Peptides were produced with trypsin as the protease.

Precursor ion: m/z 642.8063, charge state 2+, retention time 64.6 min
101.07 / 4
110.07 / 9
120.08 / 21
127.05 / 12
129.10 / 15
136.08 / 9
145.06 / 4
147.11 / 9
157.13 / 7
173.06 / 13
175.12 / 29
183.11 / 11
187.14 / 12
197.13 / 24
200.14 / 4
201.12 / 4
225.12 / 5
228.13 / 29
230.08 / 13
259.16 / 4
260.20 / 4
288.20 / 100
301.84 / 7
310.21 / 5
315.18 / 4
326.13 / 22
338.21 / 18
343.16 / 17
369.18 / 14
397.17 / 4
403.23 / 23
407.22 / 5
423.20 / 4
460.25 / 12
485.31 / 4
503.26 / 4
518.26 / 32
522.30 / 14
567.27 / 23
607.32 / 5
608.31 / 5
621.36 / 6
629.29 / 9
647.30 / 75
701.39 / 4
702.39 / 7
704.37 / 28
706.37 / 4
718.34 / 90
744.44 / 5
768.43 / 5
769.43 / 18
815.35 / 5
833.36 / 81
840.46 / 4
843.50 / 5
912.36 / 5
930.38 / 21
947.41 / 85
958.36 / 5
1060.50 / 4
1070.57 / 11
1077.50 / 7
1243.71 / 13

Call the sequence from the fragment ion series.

The precursor's neutral mass is 1283.598 Da, given m/z 642.8063 and charge 2+.

For the y series, read from the C-terminus and start from water plus a proton (19.018):
y1 175.12: +156.10 = R
y2 288.20: +113.08 = L/I
y3 403.23: +115.03 = D
y4 518.26: +115.03 = D
y5 647.30: +129.04 = E
y6 718.34: +71.04 = A
y7 833.36: +115.02 = D
y8 947.41: +114.05 = N
y9 1060.50: +113.09 = L/I
From the end of the y ladder to the whole peptide (MH+): 224.11 = maybe H + S; order not shown

Starting from a proton (1.007), the b series reads from the N-terminus:
b 225.12: +224.11 = an unresolved gap
b 338.21: +113.09 = L/I
b 567.27: +229.06 = maybe D + N; order not shown

The steps fix [224.11 Da]LNDAEDDLR, where a mass stands for residues that they leave open. I and L are not distinguished.

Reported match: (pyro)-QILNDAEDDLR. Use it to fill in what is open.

- (pyro)-QI: calculated 224.116, observed 224.11
Calculated mass 1283.599 Da; observed 1283.598 Da.

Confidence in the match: 99%
Fragment assignments: y1 = 175.12, y2 = 288.20, y3 = 403.23, y4 = 518.26, y5 = 647.30, y6 = 718.34, y7 = 833.36, y8 = 947.41, y9 = 1060.50, b2 = 225.12, b3 = 338.21, b5 = 567.27, y5-H2O = 629.29, y7-H2O = 815.35, y8-NH3 = 930.38, a2 = 197.13, a3 = 310.21, internal-LN-CO = 200.14, internal-LN = 228.13, internal-ND = 230.08, internal-LND = 343.16, imm. Q = 101.07